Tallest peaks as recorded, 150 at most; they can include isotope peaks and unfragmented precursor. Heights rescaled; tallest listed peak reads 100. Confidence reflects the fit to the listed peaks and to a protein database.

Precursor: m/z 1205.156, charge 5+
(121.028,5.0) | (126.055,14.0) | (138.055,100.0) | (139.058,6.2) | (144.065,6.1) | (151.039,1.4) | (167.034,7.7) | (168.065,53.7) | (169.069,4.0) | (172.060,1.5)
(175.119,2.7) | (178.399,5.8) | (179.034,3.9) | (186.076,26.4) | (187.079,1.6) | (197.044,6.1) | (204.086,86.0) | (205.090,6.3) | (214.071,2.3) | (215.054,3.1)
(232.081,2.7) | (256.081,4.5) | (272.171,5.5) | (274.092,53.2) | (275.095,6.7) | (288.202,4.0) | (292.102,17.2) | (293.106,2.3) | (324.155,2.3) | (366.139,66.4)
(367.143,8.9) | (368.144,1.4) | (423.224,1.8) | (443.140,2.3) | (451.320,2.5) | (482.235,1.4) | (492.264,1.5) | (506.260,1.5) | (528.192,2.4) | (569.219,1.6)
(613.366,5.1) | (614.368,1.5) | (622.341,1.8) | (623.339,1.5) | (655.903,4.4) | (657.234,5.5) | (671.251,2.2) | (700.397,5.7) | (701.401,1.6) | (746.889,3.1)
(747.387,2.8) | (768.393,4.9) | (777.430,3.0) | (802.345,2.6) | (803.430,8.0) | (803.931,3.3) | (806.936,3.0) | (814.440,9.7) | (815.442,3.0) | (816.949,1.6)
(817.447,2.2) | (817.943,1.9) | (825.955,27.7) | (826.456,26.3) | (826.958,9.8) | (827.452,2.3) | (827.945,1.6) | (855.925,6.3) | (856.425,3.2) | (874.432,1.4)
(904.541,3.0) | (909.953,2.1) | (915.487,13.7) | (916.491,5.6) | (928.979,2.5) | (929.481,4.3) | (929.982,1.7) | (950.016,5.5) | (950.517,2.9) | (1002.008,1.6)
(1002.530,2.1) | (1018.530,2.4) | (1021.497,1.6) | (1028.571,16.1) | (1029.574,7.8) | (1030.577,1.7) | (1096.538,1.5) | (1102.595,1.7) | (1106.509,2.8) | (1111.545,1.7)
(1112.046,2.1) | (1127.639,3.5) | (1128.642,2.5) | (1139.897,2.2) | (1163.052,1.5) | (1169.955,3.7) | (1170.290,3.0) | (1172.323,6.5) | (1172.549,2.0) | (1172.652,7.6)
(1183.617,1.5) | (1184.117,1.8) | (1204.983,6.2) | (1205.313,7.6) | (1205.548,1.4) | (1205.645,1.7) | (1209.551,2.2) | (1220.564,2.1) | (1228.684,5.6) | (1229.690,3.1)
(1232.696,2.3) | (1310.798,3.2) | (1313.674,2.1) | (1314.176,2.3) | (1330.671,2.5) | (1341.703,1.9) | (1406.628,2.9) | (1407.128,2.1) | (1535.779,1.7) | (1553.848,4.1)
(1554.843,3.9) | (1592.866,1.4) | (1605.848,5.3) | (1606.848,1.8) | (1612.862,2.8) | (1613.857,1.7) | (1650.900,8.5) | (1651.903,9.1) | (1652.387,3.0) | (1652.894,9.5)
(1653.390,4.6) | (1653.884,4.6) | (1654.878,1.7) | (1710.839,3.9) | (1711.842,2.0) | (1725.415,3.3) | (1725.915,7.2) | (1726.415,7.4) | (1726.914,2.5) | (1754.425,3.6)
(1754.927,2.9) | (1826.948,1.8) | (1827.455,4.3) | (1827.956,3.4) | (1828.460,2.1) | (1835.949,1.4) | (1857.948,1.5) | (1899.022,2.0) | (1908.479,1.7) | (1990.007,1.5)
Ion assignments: 175.119 y1; 288.202 y2; 613.366 y5; 700.397 y6; 814.440 y7; 915.487 y8; 1028.571 y9; 1127.639 y10; 1228.684 y11; 1553.848 y14; 777.430 y14++; 1650.900 y15; 825.955 y15++; 816.949 y15-H2O++; 817.447 y15-NH3++; 138.055 ox HexNAc fragment; 144.065 ox HexNAc fragment; 168.065 ox HexNAc-2H2O; 186.076 ox HexNAc-H2O; 204.086 ox HexNAc; 274.092 ox NeuAc-H2O; 292.102 ox NeuAc; 366.139 ox HexHexNAc; 528.192 ox Hex2HexNAc; 657.234 ox HexHexNAcNeuAc; 1725.415 Y1+Fuc++; 1826.948 Y2+Fuc++; 324.155 internal PPE; 423.224 internal VPPE; 623.339 internal PPEVTV; 139.058 ox HexNAc fragment isotope; 169.069 ox HexNAc-2H2O isotope; 187.079 ox HexNAc-H2O isotope; 205.090 ox HexNAc isotope; 275.095 ox NeuAc-H2O isotope; 293.106 ox NeuAc isotope; 367.143 ox HexHexNAc isotope; 368.144 ox HexHexNAc 2nd isotope; 614.368 y5 isotope; 701.401 y6 isotope; 815.442 y7 isotope; 817.943 y15-NH3++ isotope; 826.456 y15++ isotope; 826.958 y15++ 2nd isotope; 827.452 y15++ 3rd isotope; 916.491 y8 isotope; 1029.574 y9 isotope; 1030.577 y9 2nd isotope; 1128.642 y10 isotope; 1229.690 y11 isotope; 1554.843 y14 isotope; 1651.903 y15 isotope; 1652.894 y15 2nd isotope; 1653.884 y15 3rd isotope; 1725.915 Y1+Fuc++ isotope; 1726.415 Y1+Fuc++ 2nd isotope; 1726.914 Y1+Fuc++ 3rd isotope; 1827.455 Y2+Fuc++ isotope; 1827.956 Y2+Fuc++ 2nd isotope; 1828.460 Y2+Fuc++ 3rd isotope
Putative peptide: (+304.21)-RSN(+2919.04)YTPITNVPPEVTVLTNSPVELR via the M+2 peak
Estimated confidence: 0.90
Modifications: a TMTpro tag on the N-terminus and an N-glycan of composition HexNAc6Hex6Fuc1NeuAc2 on N3
Molecular formula: C243[13C]7H409N43[15N]2O123
Protein match: HLA class II histocompatibility antigen, DR alpha chain (HLA-DRA, P01903)
Residues: 101-125
Taxon: Homo sapiens
Neutral mass: 6020.744 Da (M+2 peak)
Order taken from the database: R1-V10, P12-V14, P21-E23

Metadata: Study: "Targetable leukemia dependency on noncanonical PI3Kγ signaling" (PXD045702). In terms of species, the sample is from Homo sapiens. Enzyme: trypsin. The peptide ions were fragmented by HCD; the mass spectrometer was Orbitrap Fusion Lumos.